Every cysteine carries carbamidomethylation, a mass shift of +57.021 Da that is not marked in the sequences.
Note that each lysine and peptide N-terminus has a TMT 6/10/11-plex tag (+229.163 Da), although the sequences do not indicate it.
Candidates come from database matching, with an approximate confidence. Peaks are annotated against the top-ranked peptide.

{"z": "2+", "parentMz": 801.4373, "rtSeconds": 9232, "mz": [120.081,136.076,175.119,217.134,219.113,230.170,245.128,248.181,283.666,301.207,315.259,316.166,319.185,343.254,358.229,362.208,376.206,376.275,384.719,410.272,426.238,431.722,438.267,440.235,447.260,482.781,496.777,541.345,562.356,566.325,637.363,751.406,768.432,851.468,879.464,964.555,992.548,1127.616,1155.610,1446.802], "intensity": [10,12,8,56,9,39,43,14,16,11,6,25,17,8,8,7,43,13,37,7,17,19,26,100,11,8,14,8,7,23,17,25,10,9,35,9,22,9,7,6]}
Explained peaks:
ion	m/z
y4	447.26
y7	851.47
b1	301.21
b2	438.27
b3	566.33
b4	637.36
b5	751.41
b6	879.46
b6^2	440.24
b7	992.55
b7^2	496.78
b8	1155.61
b6-17^2	431.72
a2	410.27
a7	964.56
a8	1127.62
int(PF-28)	217.13
int(FA)	219.11
int(PF)	245.13
int(PFA)	316.17
F immonium	120.08
Y immonium	136.08
intact tag	230.17
Proposed sequence: AHQANQLYPFAI
Confidence: secure, 99%
Modifications: only the fixed ones
Calculated monoisotopic mass: 1600.8565 Da
Error: +2.2 ppm
Bonds covered: 8 of 11
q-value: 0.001
Source protein: Cytoplasmic dynein 1 heavy chain 1 (DYNC1H1, Q14204)
Residues: 768-779
Taxon: Homo sapiens
Neutral mass: 1600.860 Da
Specificity: one end was not made by the enzyme
Order not shown by the fragments: P9-I12

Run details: In terms of species, the sample is from Homo sapiens. Recorded for this sample: material: lung tissue; clinical group: never-smoker lung adenocarcinoma without EGFR or ALK alteration; extract: tryptic peptides, high-pH reversed-phase fraction, global proteome; fraction: 4. Enzymatic digestion was performed using trypsin. The instrument in this experiment was Q Exactive; ions were fragmented by HCD.